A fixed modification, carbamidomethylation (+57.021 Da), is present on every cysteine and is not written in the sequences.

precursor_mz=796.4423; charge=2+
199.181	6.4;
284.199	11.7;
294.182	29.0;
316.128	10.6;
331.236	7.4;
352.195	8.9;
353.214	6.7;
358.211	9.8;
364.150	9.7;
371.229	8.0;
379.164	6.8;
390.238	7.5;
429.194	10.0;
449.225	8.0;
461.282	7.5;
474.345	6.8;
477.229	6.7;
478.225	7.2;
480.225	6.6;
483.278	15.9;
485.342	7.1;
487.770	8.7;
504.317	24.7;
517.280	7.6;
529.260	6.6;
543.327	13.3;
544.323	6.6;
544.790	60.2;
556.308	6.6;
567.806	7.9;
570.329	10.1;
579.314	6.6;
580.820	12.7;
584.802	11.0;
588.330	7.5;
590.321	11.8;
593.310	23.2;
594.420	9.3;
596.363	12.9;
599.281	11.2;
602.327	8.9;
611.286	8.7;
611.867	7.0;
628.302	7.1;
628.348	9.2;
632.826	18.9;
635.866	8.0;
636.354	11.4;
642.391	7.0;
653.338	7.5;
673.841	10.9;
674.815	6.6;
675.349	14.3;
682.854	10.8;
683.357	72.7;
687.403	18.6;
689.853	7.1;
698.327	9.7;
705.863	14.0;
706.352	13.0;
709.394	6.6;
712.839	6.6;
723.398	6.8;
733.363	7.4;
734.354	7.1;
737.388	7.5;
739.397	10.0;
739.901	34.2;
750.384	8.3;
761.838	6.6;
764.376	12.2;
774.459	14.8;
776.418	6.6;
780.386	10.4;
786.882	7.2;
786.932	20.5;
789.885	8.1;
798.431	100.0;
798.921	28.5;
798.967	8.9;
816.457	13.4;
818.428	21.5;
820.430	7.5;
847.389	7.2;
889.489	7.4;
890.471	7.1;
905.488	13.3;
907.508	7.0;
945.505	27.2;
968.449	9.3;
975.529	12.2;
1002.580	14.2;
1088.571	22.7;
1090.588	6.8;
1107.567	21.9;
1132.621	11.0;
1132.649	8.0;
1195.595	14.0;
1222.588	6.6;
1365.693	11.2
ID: LLYAEIDRNPLFK
Reliability: 0.99
Next best: -
Precursor error: -4.4 ppm; Cleavages seen: 12 of 12; Protein: Phosphoserine aminotransferase (serC, A0A444VUA8); Location: 270-282; Precursor neutral mass: 1590.870 Da; Specificity: one end was not made by the enzyme
Marked peaks: 683.36 -> y11++, 544.79 -> b9++, 739.90 -> y12++, 294.18 -> y2, 504.32 -> y4, 593.31 -> b10++, 1088.57 -> b9, 818.43 -> b7, 774.46 -> y6, 1002.58 -> y8, 590.32 -> b5, 1365.69 -> y11, 584.80 -> b10-NH3++, 429.19 -> AEID internal, 358.21 -> PLF internal, 364.15 -> YAE internal, 487.77 -> b8++, 390.24 -> b3, 461.28 -> b4, 889.49 -> y7, 723.40 -> b12++, 199.18 -> a2

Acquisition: The sample was obtained from Flavobacterium sp. F52. Experimental condition: strain: DSM2064 (UW101); material: whole cells; medium: minimal A medium with glucose. The proteins had been digested by trypsin. Run on Orbitrap Fusion.